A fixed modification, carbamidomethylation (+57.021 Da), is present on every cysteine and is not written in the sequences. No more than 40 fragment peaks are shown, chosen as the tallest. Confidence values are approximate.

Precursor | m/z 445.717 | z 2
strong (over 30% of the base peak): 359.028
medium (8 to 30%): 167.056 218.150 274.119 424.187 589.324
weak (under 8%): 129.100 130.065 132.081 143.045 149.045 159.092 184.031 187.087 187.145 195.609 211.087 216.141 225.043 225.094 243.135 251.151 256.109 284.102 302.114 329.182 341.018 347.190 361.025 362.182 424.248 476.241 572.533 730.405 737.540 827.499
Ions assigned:
159.09  imm W
218.15  y2
274.12  a2
284.10  b2-H2O
302.11  b2
329.18  y3-H2O
347.19  y3
476.24  y4
589.32  y5
Proposed peptides: {"DWLEEAK": 0.95}
Formula: C40H59N9O14; Share of listed intensity explained: 28%; Bonds covered: 4 of 6; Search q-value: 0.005; Observed mass: 889.419 Da; Order not fixed by the main ion series: D1-W2, A6-K7

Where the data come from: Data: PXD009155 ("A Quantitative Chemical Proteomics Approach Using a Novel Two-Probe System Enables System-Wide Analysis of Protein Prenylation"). Organisms in this study: Homo sapiens and Mus musculus. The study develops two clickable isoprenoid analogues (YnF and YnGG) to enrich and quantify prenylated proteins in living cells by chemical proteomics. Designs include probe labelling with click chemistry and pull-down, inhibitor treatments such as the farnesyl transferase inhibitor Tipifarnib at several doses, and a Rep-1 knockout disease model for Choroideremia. Protein digestion was performed with trypsin. MS used: Q Exactive.